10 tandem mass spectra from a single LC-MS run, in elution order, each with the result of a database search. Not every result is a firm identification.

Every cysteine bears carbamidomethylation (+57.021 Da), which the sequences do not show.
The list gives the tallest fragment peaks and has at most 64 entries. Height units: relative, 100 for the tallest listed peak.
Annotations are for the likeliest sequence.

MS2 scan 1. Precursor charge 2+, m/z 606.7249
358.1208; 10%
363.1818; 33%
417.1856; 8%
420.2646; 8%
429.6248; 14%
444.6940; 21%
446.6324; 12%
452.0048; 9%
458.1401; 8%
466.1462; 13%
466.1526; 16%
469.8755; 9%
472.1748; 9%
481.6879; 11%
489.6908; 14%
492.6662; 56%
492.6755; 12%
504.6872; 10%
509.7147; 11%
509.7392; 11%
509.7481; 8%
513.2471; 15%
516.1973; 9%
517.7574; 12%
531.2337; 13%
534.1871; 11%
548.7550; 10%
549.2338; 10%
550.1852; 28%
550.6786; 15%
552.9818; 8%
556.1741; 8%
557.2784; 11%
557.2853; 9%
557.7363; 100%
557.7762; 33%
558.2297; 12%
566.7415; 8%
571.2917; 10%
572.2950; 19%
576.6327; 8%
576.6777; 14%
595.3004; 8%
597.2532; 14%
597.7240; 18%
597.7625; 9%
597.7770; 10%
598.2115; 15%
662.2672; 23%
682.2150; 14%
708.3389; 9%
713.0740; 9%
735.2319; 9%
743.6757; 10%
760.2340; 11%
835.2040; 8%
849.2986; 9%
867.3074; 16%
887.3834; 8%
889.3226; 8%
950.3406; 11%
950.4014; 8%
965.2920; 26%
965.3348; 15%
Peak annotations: y3 at 363.1818, y6 at 760.2340, y8^2+ at 492.6662, y9^2+ at 550.1852, b6 at 735.2319, b8 at 965.2920, y6-98 at 662.2672, b8-98 at 867.3074, parent-98^2+ at 557.7363, parent-18^2+ at 597.7240, parent-17^2+ at 598.2115
Putative peptide: LDSHS[+79.9663]DDDTK - 90% or LDS[+79.9663]HSDDDTK - 5%
Too few site-determining ions to place the modification firmly.
Mods: phosphorylation on S5 | Cleavages seen: 6 of 9 | Observed mass: 1211.435 Da | Residues whose order the peaks leave open: S3-H4, S5-D6, T9-K10

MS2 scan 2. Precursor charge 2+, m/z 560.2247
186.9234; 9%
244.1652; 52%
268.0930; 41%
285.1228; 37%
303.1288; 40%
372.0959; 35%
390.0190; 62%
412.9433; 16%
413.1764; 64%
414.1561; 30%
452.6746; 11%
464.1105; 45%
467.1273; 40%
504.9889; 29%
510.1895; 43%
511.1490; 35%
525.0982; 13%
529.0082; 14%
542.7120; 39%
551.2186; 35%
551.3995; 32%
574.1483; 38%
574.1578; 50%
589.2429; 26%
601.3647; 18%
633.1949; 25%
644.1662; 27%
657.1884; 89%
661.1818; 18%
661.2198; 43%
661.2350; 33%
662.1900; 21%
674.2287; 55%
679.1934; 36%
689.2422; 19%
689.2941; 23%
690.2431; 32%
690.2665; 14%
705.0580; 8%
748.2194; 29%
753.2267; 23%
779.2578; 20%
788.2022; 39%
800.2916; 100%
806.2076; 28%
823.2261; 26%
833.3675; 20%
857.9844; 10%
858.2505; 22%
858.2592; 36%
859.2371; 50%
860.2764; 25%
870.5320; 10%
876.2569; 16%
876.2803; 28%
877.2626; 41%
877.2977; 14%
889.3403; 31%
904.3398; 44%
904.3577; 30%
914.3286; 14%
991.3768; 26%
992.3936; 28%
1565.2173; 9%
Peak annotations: y2 at 244.1652, y5 at 689.2422, y7 at 904.3398, y7^2+ at 452.6746, y8 at 991.3768, b3 at 303.1288, b5 at 674.2287, b7 at 876.2803, y6-17 at 800.2916, b3-18 at 285.1228, b4-18 at 413.1764, b4-17 at 414.1561, b5-17 at 657.1884, b7-18 at 858.2592, b7-17 at 859.2371, parent-18^2+ at 551.2186
Putative peptide: QSSQY[+79.9663]SDPK - 99%
Mods: phosphorylation on Y5 | Cleavages seen: 6 of 8 | Observed mass: 1118.435 Da | Residues whose order the peaks leave open: S6-D7, P8-K9

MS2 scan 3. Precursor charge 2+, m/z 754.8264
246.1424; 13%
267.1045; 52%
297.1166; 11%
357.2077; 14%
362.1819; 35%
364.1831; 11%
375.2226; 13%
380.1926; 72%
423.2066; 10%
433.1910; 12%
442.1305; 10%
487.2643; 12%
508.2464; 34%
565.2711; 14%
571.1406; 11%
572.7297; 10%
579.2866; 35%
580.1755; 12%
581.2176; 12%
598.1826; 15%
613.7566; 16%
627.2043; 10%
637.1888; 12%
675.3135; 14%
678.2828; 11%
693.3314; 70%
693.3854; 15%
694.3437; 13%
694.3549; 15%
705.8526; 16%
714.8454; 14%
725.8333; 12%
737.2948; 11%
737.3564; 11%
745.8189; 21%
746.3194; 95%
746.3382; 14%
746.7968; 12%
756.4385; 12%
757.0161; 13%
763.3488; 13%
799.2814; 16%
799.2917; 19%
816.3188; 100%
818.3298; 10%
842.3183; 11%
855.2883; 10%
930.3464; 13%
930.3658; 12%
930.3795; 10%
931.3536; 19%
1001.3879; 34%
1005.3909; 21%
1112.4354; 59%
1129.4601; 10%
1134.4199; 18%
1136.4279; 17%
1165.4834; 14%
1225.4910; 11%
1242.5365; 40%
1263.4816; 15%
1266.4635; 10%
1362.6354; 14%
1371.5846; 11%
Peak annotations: y6 at 1001.3879, y7 at 1129.4601, y8 at 1242.5365, y9 at 1371.5846, b2 at 267.1045, b3 at 380.1926, b4 at 508.2464, y7-17 at 1112.4354, y8-17 at 1225.4910, b3-18 at 362.1819, parent-18^2+ at 745.8189, parent-17^2+ at 746.3194
Putative peptide: HELQRFY[+79.9663]S[+79.9663]LR - 90%
Mods: phosphorylation on Y7 and phosphorylation on S8 | Cleavages seen: 4 of 9 | Observed mass: 1507.638 Da | Residues whose order the peaks leave open: R5-R10

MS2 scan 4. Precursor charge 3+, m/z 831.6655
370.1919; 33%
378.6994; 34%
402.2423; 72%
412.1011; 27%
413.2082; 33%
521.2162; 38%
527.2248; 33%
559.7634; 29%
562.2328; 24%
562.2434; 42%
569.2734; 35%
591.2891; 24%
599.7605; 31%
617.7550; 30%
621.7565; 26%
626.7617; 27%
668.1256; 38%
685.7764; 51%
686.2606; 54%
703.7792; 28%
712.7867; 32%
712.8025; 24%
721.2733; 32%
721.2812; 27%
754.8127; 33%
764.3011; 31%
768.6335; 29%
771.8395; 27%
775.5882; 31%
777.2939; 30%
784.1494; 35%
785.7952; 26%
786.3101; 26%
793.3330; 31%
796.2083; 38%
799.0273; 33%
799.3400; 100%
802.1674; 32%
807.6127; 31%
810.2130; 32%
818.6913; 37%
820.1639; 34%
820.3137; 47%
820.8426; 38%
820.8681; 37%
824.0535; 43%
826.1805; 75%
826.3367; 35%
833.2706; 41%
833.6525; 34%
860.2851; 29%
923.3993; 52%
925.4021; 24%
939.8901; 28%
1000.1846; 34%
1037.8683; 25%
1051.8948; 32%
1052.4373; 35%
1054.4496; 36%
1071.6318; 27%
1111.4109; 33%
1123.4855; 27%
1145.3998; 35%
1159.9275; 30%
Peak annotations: y3 at 402.2423, y6^2+ at 378.6994, y7 at 923.3993, y8 at 1052.4373, y9 at 1123.4855, y9^2+ at 562.2434, y10^2+ at 626.7617, y12^2+ at 712.7867, y13^2+ at 777.2939, b13^2+ at 721.2812, b14^2+ at 785.7952, b20^2+ at 1159.9275, y6-17^2+ at 370.1919, y7-98^2+ at 413.2082, y10-18^2+ at 617.7550, y12-18^2+ at 703.7792, b15-98^2+ at 820.3137, b15-18^2+ at 860.2851, b18-17^2+ at 1037.8683
Putative peptide: TLRESDS[+79.9663]AEGDEAES[+79.9663]PEQQVR - 40% or TLRES[+79.9663]DSAEGDEAES[+79.9663]PEQQVR - 25% or T[+79.9663]LRESDSAEGDEAES[+79.9663]PEQQVR - 25%
Too few site-determining ions to place the modification firmly.
Observed mass: 2491.975 Da

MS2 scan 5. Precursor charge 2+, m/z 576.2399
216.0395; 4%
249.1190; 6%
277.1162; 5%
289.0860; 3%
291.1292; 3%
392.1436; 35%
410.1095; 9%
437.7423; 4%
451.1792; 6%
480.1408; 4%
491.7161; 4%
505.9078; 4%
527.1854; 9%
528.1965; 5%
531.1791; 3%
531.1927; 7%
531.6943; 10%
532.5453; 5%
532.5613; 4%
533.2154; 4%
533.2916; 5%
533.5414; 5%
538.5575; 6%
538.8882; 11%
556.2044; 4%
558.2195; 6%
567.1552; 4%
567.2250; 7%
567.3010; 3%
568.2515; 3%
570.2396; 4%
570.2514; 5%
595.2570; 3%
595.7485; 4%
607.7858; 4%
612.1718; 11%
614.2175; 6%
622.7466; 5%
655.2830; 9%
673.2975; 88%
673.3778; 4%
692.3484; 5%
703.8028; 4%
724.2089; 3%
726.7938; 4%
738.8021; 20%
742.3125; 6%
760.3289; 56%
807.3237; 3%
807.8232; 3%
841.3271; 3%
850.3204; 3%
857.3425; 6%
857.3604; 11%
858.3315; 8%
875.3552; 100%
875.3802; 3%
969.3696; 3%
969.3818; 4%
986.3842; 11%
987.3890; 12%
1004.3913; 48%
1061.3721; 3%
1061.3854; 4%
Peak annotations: y5 at 673.2975, y6 at 760.3289, y7 at 875.3552, y8 at 1004.3913, b2 at 277.1162, b3 at 392.1436, y5-18 at 655.2830, y6-18 at 742.3125, y7-18 at 857.3425, y7-17 at 858.3315, y8-18 at 986.3842, y8-17 at 987.3890, b5-18 at 558.2195, a2 at 249.1190, parent-18^2+ at 567.2250, internal-PSY[+79.9663]V at 527.1854, Y(ph) immonium at 216.0395
Putative peptide: FEDSPSY[+79.9663]VK - 99%
Mods: phosphorylation on Y7 | Cleavages seen: 4 of 8 | Observed mass: 1150.465 Da | Residues whose order the peaks leave open: P5-K9

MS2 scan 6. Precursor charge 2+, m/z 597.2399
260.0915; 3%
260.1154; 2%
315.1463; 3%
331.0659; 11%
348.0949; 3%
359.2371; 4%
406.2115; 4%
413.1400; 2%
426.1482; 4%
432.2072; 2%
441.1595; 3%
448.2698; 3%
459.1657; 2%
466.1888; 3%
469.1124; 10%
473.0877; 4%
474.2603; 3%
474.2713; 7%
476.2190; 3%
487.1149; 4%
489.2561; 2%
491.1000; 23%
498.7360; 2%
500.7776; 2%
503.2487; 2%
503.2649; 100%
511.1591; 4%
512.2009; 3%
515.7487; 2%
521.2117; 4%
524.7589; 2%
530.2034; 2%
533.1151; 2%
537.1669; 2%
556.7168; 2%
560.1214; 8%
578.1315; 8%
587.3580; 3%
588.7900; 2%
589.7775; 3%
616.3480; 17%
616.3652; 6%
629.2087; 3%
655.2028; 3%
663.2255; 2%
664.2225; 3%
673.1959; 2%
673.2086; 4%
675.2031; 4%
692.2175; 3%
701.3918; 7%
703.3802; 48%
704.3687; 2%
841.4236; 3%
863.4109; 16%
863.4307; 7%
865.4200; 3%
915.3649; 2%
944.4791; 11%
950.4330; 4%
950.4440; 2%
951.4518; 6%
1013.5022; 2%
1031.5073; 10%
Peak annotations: y3 at 406.2115, y4 at 503.2649, y5 at 616.3480, y6 at 703.3802, y7 at 863.4109, y7^2+ at 432.2072, y8 at 950.4440, b2 at 331.0659, b3 at 491.1000, b4 at 578.1315, b3-18 at 473.0877, b4-18 at 560.1214, b5-18 at 673.2086
Putative peptide: Y[+79.9663]SCSLPCVK - 99%
Mods: phosphorylation on Y1 | Cleavages seen: 6 of 8 | Observed mass: 1192.465 Da | Residues whose order the peaks leave open: C7-K9

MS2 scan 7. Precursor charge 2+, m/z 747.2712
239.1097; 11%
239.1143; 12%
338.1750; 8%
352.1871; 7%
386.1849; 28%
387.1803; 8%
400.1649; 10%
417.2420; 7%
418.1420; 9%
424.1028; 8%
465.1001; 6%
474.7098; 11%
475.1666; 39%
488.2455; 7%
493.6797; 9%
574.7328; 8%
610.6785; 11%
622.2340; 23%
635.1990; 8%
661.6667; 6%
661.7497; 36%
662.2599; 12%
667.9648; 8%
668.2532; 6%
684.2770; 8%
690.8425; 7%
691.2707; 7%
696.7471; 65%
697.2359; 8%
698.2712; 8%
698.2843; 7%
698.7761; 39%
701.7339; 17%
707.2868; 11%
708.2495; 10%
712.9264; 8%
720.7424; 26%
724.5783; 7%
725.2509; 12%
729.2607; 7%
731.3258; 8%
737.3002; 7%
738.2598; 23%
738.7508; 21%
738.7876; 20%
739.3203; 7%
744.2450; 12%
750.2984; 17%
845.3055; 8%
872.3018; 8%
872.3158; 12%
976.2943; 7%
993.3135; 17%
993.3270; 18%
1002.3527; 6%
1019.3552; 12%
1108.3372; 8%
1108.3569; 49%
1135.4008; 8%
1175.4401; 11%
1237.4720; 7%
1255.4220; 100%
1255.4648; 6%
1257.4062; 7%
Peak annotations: y2 at 418.1420, y3 at 475.1666, y4 at 622.2340, y5 at 750.2984, y6 at 993.3270, y7 at 1108.3569, y8 at 1255.4220, y9^2+ at 696.7471, b2 at 239.1143, b3 at 386.1849, b5 at 744.2450, b6 at 872.3018, b7 at 1019.3552, y6-17 at 976.2943, b7-17 at 1002.3527, parent-98^2+ at 698.2843, parent-18^2+ at 738.2598, parent-17^2+ at 738.7508, internal-HFD at 400.1649
Putative peptide: THFDY[+79.9663]QFGY[+79.9663]R - 99%
Mods: phosphorylation on Y5 and phosphorylation on Y9 | Cleavages seen: 8 of 9 | Observed mass: 1492.528 Da | Residues whose order the peaks leave open: Y9-R10

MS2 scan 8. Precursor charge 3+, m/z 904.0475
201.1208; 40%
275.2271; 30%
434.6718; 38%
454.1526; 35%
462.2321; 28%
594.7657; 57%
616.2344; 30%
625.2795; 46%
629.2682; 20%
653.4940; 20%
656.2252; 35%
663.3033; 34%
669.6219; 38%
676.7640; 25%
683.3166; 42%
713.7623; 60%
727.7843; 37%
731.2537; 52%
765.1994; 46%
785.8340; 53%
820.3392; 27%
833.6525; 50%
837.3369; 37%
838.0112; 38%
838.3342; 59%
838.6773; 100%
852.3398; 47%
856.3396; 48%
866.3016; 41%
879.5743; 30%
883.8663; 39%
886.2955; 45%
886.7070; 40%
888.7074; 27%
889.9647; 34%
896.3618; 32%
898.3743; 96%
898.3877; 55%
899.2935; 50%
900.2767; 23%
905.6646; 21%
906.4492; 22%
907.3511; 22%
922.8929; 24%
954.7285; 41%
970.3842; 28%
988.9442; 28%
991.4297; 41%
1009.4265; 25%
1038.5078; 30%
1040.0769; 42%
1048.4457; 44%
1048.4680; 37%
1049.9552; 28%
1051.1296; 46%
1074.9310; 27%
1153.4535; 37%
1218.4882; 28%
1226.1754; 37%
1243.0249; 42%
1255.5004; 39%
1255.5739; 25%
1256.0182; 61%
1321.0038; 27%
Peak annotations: y4 at 616.2344, y12^2+ at 852.3398, y18^2+ at 1153.4535, y20^2+ at 1255.5004, y20^3+ at 837.3369, b2 at 201.1208, b5 at 462.2321, y19-17^2+ at 1218.4882, parent-17^3+ at 898.3743
Putative peptide: TVGFGTNNSEHITY[+79.9663]LEHNPY[+79.9663]EK - 90%
Mods: phosphorylation on Y14 and phosphorylation on Y20 | Cleavages seen: 5 of 21 | Observed mass: 2709.121 Da | Residues whose order the peaks leave open: T1-V2, G3-F4, T6-E10, H11-N18, P19-K22

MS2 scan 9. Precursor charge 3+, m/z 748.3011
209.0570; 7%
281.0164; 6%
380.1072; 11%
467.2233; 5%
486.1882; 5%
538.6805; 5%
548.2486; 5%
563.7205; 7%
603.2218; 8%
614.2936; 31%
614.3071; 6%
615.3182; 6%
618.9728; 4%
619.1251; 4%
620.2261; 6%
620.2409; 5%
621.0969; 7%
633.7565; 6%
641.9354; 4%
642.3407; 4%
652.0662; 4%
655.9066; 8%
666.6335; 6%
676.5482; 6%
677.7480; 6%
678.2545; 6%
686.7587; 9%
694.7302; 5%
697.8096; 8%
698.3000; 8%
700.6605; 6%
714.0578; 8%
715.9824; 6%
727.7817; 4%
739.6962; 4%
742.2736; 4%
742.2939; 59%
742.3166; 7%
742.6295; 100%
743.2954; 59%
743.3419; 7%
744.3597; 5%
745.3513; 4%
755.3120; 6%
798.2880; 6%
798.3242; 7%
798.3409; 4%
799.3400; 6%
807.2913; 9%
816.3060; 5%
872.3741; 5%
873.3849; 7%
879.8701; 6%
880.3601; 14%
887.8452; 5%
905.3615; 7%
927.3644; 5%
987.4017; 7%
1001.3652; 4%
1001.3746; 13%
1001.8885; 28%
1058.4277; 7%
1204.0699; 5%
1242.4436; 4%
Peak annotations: y3 at 467.2233, y4 at 614.2936, y5 at 743.3419, y6 at 872.3741, y7 at 987.4017, y12^2+ at 798.3242, y13^2+ at 879.8701, y14^2+ at 1001.3746, b9-17^2+ at 620.2409, b10-17^2+ at 677.7480, b11-17^2+ at 742.2736, parent-18^3+ at 742.2939, parent-17^3+ at 742.6295, b10-17^2+ 13C at 678.2545
Putative peptide: QIY[+79.9663]YSDKYDDEEFEYR - 70% or QIYY[+79.9663]SDKYDDEEFEYR - 25%
Too few site-determining ions to place the modification firmly.
Observed mass: 2241.881 Da

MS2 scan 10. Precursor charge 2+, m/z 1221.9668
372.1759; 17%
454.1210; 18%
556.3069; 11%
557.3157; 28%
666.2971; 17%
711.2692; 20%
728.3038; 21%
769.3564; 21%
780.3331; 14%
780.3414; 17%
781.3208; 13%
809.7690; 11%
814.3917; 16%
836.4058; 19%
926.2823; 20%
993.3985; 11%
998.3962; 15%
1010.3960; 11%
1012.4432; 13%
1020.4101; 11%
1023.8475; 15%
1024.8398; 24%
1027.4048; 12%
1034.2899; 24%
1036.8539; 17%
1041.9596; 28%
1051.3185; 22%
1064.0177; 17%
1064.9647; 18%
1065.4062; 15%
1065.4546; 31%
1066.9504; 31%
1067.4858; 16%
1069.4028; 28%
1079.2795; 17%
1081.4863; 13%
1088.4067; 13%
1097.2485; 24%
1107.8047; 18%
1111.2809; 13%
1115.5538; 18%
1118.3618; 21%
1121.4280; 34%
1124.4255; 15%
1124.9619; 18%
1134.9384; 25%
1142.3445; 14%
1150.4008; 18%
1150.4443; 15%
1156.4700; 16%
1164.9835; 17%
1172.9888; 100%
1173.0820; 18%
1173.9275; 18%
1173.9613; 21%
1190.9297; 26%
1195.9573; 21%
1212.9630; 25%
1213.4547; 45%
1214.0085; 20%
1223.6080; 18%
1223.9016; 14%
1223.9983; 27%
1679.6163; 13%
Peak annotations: y5 at 666.2971, y6 at 780.3331, y17^2+ at 1065.4062, b5 at 556.3069, b7 at 814.3917, y18-17^2+ at 1121.4280, parent-98^2+ at 1172.9888, parent-18^2+ at 1212.9630, parent-17^2+ at 1213.4547
Putative peptide: IAELEEEQS[+79.9663]QGS[+79.9663]TTNSDWMK - 50% or IAELEEEQS[+79.9663]QGST[+79.9663]TNSDWMK - 15% or IAELEEEQS[+79.9663]QGSTT[+79.9663]NSDWMK - 10% or IAELEEEQSQGS[+79.9663]T[+79.9663]TNSDWMK - 10%
Too few site-determining ions to place the modification firmly.
Observed mass: 2441.919 Da

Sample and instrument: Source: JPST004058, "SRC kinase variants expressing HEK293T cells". Sample origin: Homo sapiens. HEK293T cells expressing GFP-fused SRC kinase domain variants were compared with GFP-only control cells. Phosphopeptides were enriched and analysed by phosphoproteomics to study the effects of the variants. Experimental condition: strain: HEK293T; material: cell lysate; extract: TiO2 phosphopeptide enrichment. Enzymatic digestion was performed using trypsin.